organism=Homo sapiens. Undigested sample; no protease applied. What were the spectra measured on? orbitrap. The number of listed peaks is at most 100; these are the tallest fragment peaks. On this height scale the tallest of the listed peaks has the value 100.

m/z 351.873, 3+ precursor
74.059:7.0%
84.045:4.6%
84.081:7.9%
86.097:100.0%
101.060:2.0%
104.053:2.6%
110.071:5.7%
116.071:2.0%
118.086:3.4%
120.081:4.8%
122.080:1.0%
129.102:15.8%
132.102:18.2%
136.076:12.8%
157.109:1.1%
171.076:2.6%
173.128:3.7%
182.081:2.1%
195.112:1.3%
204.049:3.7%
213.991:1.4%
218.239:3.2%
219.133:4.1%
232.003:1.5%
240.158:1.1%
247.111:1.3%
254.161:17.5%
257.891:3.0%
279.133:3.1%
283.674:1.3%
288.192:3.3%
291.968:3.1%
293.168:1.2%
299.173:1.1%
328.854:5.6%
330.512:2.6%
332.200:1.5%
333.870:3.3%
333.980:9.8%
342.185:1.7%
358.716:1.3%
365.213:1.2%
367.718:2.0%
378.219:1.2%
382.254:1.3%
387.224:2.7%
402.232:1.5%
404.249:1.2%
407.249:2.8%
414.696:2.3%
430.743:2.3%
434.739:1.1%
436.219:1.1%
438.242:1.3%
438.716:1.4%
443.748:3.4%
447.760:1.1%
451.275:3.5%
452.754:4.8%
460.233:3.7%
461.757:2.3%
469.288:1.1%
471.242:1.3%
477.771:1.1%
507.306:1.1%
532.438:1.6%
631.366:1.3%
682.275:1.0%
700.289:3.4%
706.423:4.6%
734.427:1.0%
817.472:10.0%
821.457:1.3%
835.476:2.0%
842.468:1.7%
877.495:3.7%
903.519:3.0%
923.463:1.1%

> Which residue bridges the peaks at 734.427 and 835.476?
With a residue mass of 101.048, threonine (T) matches the gap of 101.049.

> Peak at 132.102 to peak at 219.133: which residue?
The gap comes to 87.031. The residue that fits is serine (S), residue mass 87.032.

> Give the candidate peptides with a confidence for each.
RPKPPSATSI 99%

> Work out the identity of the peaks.
74.06 is T immonium; 84.08 is K-NH3 immonium; 86.10 is L/I immonium; 132.10 is y1; 195.11 is internal-PP; 219.13 is y2; 240.16 is b4++; 254.16 is b2; 332.20 is b6++; 358.72 is b7-H2O++; 367.72 is b7++; 382.25 is b3; 452.75 is b9-H2O++; 460.23 is y5-H2O; 461.76 is b9++; 734.43 is b7; 817.47 is b8-H2O; 835.48 is b8

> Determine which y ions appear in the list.
y1 and y2.

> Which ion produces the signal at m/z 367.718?
That peak, m/z 367.718, is b7++: the first 7 residues (RPKPPSA), charge 2+.

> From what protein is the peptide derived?
Pre-mRNA-processing factor 19 (PRPF19, Q9UMS4), residues 62 to 71.